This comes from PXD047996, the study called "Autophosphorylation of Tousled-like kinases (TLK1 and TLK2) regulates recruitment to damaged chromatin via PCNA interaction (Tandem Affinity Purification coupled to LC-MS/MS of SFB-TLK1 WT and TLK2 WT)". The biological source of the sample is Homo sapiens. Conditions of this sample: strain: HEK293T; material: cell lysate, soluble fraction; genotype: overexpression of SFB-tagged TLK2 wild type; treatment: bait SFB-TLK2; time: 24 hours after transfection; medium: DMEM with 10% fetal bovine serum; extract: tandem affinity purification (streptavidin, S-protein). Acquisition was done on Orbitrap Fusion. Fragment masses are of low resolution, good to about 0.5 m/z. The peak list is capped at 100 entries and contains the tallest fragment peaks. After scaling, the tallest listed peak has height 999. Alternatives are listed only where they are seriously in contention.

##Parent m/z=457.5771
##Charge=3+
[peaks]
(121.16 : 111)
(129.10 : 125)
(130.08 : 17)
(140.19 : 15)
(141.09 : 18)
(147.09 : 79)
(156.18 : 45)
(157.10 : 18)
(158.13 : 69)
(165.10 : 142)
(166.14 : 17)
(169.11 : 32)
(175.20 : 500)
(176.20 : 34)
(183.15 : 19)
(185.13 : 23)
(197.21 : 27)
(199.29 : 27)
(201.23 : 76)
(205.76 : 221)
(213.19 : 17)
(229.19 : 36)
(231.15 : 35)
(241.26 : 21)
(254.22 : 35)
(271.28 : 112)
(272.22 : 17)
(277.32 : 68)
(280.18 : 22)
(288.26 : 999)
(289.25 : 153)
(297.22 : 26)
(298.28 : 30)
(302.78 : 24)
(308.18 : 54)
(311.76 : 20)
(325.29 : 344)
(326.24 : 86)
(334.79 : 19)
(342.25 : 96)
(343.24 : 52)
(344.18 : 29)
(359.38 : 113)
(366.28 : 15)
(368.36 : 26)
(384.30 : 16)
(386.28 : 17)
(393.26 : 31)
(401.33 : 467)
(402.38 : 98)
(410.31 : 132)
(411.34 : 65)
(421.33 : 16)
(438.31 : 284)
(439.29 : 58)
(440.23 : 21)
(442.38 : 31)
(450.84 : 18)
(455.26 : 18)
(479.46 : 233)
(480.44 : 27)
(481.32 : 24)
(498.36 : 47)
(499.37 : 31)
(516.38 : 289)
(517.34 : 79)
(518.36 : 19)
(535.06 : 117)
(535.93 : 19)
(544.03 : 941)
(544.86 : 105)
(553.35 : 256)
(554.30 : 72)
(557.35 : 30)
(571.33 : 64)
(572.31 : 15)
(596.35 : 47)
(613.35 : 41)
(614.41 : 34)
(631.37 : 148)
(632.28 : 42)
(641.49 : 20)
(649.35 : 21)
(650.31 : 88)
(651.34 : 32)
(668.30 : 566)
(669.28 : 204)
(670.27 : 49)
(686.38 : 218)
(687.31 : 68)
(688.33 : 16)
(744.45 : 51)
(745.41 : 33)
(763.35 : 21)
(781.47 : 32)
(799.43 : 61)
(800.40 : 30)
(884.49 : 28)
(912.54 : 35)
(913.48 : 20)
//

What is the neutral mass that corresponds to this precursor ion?
1369.709 Da, i.e. (m/z − 1.00728) × 3.

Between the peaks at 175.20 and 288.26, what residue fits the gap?
For a gap of 113.06, the match is leucine or isoleucine (L/I), with residue mass 113.08.

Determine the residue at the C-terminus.
Arginine, written R.

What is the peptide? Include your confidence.
LGDHLS(+79.97)PLGLLR - very high, 98%

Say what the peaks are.
288.26  y2
668.30  y6
175.20  y1
401.33  y3
553.35  y5-H2O
669.28  y6 M+1
271.28  y2-NH3
402.38  y3 M+1
554.30  y5-H2O M+1
571.33  y5
572.31  y5 M+1

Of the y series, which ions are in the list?
y1, y2, y3, y5 and y6.

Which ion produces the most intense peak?
The identity of the m/z 288.26 peak is y2: the last 2 residues (LR), charge 1+.

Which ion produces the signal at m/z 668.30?
At m/z 668.30 the ion is y6, which denotes the last 6 residues (PLGLLR), charge 1+.